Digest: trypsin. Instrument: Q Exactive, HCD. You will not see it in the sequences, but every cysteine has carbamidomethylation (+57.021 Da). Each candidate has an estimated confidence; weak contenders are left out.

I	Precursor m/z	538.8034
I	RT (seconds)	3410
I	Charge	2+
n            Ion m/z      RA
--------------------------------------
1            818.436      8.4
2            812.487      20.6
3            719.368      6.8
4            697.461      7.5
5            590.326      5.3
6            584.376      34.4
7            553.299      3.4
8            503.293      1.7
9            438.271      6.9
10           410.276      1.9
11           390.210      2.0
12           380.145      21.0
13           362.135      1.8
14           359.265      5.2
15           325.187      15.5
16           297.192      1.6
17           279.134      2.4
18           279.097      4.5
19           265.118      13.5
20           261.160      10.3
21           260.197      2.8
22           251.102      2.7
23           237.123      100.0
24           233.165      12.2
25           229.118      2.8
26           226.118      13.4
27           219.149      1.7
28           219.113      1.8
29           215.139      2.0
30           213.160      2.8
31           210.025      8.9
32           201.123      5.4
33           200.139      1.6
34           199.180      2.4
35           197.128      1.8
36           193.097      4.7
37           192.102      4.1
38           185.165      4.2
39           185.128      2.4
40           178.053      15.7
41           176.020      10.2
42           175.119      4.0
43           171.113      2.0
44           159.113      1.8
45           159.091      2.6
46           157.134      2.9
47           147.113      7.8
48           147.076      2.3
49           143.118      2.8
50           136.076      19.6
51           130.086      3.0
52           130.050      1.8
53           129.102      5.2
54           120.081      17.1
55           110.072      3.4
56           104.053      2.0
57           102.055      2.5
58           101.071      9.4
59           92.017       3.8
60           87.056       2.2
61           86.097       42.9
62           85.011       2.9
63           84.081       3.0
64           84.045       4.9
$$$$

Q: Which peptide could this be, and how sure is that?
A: TYDIPQVLK
Match probability: 0.99

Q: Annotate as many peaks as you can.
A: 147.113 y1 | 260.197 y2 | 359.265 y3 | 584.376 y5 | 697.461 y6 | 812.487 y7 | 265.118 b2 | 380.145 b3 | 129.102 y1-H2O | 130.086 y1-NH3 | 362.135 b3-H2O | 237.123 a2 | 185.165 internal VL-CO | 201.123 internal DI-CO | 213.160 internal VL | 226.118 internal PQ | 229.118 internal DI | 251.102 internal YD-CO | 279.097 internal YD | 325.187 internal PQV | 438.271 internal IPQV | 84.045 imm. Q-NH3 | 84.081 imm. K-NH3 | 86.097 imm. L/I | 101.071 imm. Q | 136.076 imm. Y
Probable second peptide in the scan: LFVESLTGGR/2 at m/z 539.80, with 175.119 y1 | 261.160 b2 | 390.210 y4 | 503.293 y5 | 590.326 y6 | 719.368 y7 | 818.436 y8